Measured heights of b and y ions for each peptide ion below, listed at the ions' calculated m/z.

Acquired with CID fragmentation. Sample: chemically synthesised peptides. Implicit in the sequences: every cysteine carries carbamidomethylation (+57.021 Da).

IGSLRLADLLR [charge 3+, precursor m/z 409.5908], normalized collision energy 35
171.113 4 b2
288.203 2 y2
356.229 2 b7 2+
401.287 3 y3
428.772 2 y7 2+
485.314 4 y8 2+
516.314 4 y4
528.830 26 y9 2+
557.341 100 y10 2+

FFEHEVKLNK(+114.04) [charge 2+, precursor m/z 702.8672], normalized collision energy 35
261.156 59 y1
295.144 22 b2
358.227 10 y5 2+
375.199 51 y2
395.182 2 b6 2+
424.187 11 b3
459.229 2 b7 2+
488.283 38 y3
491.277 100 y7 2+
515.771 4 b8 2+
555.799 46 y8 2+
561.246 42 b4
572.793 11 b9 2+
616.378 87 y4
629.333 38 y9 2+
690.288 78 b5
715.446 93 y5
789.357 99 b6
844.489 94 y6
917.452 30 b7
981.548 67 y7
1030.536 42 b8
1110.590 21 y8
1144.579 62 b9
1257.659 3 y9

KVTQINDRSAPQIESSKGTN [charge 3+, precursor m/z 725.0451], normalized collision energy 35
228.171 1 b2
291.130 1 y3
419.225 4 y4
457.277 3 b4
478.270 3 b8 2+
506.257 8 y5
521.786 10 b9 2+
530.767 13 y10 2+
557.304 19 b10 2+
566.286 3 y11 2+
570.361 5 b5
593.289 18 y6
605.831 5 b11 2+
609.802 3 y12 2+
669.860 27 b12 2+
684.404 4 b6
687.852 25 y13 2+
745.366 3 y14 2+
790.923 35 b14 2+
799.431 14 b7
802.387 23 y15 2+
834.439 18 b15 2+
835.416 10 y8
858.929 13 y16 2+
877.955 16 b16 2+
922.958 10 y17 2+
942.003 24 b17 2+
955.532 6 b8
963.474 4 y9
970.513 9 b18 2+
973.482 100 y18 2+
1021.037 8 b19 2+
1023.017 58 y19 2+
1042.564 3 b9
1060.527 13 y10
1113.601 18 b10
1374.697 1 y13

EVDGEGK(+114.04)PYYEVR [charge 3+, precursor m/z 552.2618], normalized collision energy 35
229.118 1 b2
274.187 3 y2
283.650 2 y4 2+
403.230 11 y3
413.708 100 y6 2+
415.188 3 b7 2+
530.209 2 b5
534.777 14 y7 2+
563.288 23 y8 2+
566.293 15 y4
587.231 2 b6
626.778 13 b10 2+
627.809 5 y9 2+
656.320 5 y10 2+
691.299 7 b11 2+
713.833 18 y11 2+
729.357 6 y5
826.409 27 y6
829.369 3 b7